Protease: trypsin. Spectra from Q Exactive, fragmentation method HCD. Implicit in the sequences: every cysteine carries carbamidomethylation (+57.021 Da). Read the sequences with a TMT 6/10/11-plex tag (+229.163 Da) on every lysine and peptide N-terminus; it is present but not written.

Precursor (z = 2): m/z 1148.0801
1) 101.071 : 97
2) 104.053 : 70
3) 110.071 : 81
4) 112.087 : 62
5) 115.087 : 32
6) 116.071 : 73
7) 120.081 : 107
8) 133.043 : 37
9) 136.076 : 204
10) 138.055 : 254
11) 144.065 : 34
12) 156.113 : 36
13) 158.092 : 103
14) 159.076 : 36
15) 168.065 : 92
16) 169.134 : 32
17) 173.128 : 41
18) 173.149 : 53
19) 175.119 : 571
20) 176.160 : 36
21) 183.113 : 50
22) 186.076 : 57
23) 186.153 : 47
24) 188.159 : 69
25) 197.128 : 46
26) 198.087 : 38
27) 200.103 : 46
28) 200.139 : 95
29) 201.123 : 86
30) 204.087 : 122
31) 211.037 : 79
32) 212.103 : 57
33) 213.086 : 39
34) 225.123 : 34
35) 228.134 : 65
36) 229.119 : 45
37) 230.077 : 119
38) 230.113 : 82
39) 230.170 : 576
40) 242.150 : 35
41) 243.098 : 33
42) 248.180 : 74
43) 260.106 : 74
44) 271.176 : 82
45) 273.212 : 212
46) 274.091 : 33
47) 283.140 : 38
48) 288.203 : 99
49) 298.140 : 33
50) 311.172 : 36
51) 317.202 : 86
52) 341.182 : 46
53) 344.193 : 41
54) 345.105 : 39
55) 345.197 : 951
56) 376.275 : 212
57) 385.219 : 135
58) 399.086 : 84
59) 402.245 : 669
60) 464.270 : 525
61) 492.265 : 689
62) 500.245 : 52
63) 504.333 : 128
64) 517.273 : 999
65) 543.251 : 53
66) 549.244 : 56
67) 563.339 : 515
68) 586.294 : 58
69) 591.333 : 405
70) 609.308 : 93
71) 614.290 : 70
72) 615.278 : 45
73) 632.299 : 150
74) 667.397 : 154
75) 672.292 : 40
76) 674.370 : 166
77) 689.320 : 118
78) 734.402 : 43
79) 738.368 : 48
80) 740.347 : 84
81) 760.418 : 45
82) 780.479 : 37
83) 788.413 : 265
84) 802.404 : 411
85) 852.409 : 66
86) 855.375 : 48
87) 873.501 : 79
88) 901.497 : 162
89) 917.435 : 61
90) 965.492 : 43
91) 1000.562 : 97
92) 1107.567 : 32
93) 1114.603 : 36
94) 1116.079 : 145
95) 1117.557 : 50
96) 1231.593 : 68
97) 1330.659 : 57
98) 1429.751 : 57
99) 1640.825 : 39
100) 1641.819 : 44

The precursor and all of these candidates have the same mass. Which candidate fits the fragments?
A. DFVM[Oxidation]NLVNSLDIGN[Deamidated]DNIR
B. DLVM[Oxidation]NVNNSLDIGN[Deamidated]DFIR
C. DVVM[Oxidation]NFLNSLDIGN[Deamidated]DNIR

Which one? A, DFVM[Oxidation]NLVNSLDIGN[Deamidated]DNIR.

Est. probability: 99%
Marked peaks:
imm(M) 104.053
imm(R-NH3) 112.087
imm(F) 120.081
y1-NH3 158.092
internal-SL-CO 173.128
y1 175.119
internal-SL-H2O 183.113
internal-NL-CO 200.139
internal-SL 201.123
internal-NL 228.134
internal-LD 229.119
internal-DN 230.077
whole tag 230.170
y2-NH3 271.176
y2 288.203
a1 317.202
internal-N[Deamidated]DN 345.105
b1 345.197
y3-NH3 385.219
y3 402.245
a2 464.270
b2 492.265
y4-NH3 500.245
y4 517.273
a3 563.339
b3 591.333
y5-H2O 614.290
y5-NH3 615.278
y5 632.299
y6-NH3 672.292
b4-CH4SO 674.370
y6 689.320
b4 738.368
b5-CH4SO 788.413
y7 802.404
b5 852.409
b6-CH4SO 901.497
y8 917.435
b6 965.492
b7-CH4SO 1000.562
b8-CH4SO 1114.603
parent-CH4SO++ 1116.079
y10 1117.557
y11 1231.593
y12 1330.659
b11-CH4SO 1429.751
y15-CH4SO 1640.825
y15-CH4SO isotope 1641.819